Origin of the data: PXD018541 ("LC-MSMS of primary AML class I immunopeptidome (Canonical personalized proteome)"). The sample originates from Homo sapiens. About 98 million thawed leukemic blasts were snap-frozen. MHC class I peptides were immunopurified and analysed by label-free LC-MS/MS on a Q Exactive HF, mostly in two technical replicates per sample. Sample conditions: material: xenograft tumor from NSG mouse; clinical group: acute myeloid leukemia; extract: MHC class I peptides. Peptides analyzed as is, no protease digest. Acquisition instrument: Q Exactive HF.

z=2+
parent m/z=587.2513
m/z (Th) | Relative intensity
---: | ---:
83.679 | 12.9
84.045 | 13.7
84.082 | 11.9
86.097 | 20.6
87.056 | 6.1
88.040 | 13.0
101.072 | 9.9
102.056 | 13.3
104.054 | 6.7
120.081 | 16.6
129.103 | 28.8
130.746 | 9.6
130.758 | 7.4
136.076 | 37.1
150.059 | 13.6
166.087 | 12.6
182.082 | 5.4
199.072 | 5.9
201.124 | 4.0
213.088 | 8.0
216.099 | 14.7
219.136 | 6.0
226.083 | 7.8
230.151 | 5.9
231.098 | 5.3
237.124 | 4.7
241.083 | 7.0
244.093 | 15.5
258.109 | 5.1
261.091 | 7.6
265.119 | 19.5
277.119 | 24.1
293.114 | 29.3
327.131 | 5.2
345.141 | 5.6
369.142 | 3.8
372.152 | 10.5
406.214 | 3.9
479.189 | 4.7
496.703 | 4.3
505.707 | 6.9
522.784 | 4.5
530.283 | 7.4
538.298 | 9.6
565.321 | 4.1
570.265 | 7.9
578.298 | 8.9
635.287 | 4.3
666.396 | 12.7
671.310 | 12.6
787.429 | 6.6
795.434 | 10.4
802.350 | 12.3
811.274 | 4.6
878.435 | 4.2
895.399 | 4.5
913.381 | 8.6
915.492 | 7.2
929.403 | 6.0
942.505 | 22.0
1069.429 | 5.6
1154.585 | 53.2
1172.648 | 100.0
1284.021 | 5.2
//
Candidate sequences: {"NEQMTKYEM": 0.99}
Mods: none
Chemical formula: C48H76N12O18S2
Theoretical neutral mass: 1172.4842 Da
Matched intensity: 31%
Measured neutral mass: 1172.488 Da
Fragment assignments: 150.059 [y1 +M] | 570.265 [y4 +KYE] | 671.310 [y5 +T] | 802.350 [y6 +M] | 244.093 [b2 +NE] | 372.152 [b3 +Q] | 895.399 [b7] | 261.091 [y2-H2O] | 277.119 [y4-NH3++] | 913.381 [y7-NH3] | 226.083 [b2-H2O] | 87.056 [a1] | 216.099 [a2] | 84.045 [immonium E-H2O] | 84.082 [immonium K-NH3] | 101.072 [immonium Q] | 102.056 [immonium E] | 104.054 [immonium M] | 136.076 [immonium Y]